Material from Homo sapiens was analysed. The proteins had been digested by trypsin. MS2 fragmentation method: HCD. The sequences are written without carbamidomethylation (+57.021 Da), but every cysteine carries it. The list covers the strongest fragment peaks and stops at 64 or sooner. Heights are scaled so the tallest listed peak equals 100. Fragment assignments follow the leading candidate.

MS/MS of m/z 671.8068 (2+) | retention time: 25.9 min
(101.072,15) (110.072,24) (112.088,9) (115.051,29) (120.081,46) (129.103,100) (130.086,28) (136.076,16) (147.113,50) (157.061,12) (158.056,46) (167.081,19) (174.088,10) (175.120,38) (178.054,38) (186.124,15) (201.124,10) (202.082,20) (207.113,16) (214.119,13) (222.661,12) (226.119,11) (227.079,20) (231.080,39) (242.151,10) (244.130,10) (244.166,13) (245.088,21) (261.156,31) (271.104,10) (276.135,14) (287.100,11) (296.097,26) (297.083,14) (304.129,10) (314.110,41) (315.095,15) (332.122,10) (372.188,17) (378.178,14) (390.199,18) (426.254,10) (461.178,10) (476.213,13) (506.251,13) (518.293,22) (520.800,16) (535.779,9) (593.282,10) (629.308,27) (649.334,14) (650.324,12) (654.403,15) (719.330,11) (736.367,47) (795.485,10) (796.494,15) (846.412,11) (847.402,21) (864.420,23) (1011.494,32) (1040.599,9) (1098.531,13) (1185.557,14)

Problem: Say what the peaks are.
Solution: 147.113 [y1 +K] | 261.156 [y2 +N] | 390.199 [y3 +E] | 518.293 [y4 +K] | 649.334 [y5 +M] | 736.367 [y6 +S] | 864.420 [y7 +Q] | 1011.494 [y8 +F] | 506.251 [y8++] | 1098.531 [y9 +S] | 1185.557 [y10 +S] | 593.282 [y10++] | 158.056 [b1 +[+43.0058]-N] | 245.088 [b2 +S] | 332.122 [b3 +S] | 129.103 [y1-H2O] | 130.086 [y1-NH3] | 244.130 [y2-NH3] | 372.188 [y3-H2O] | 846.412 [y7-H2O] | 847.402 [y7-NH3] | 227.079 [b2-H2O] | 314.110 [b3-H2O] | 315.095 [b3-NH3] | 461.178 [b4-H2O] | 304.129 [a3] | 276.135 [int. FQ] | 101.072 [imm Q] | 120.081 [imm F]

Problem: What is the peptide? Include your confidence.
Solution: {"[+43.0058]-NSSFQSMKENK": "high, 99%"}

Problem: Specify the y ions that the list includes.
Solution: y1, y2, y3, y4, y5, y6, y7, y8, y9 and y10.

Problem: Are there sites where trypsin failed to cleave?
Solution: It contains 1, located after K8.